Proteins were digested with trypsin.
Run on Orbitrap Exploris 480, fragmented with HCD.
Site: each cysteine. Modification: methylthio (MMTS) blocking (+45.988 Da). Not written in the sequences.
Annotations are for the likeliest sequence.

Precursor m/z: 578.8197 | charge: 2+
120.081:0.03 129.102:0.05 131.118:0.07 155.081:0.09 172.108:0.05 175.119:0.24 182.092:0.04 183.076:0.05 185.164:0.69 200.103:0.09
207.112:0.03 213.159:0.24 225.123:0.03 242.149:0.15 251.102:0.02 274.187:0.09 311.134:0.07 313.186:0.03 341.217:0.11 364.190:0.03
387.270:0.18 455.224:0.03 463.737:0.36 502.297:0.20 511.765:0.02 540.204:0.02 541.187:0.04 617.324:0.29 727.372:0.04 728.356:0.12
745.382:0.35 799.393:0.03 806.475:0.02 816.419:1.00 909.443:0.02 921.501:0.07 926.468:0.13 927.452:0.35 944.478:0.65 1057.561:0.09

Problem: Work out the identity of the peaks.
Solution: {"175.119": "y1 +R", "274.187": "y2 +V", "387.270": "y3 +L", "502.297": "y4 +D", "617.324": "y5 +D", "745.382": "y6 +Q", "816.419": "y7 +A", "944.478": "y8 +Q", "1057.561": "y9 +L", "213.159": "b2 +VL", "341.217": "b3 +Q", "727.372": "y6-H2O", "728.356": "y6-NH3", "364.190": "y6-H2O 2+", "799.393": "y7-NH3", "926.468": "y8-H2O", "927.452": "y8-NH3", "463.737": "y8-H2O 2+", "185.164": "a2", "172.108": "int. QA-CO", "200.103": "int. QA", "242.149": "int. LQ", "313.186": "int. LQA"}

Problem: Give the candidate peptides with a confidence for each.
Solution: VLQAQDDLVR, probability 99%

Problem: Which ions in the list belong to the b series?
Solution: b2 and b3.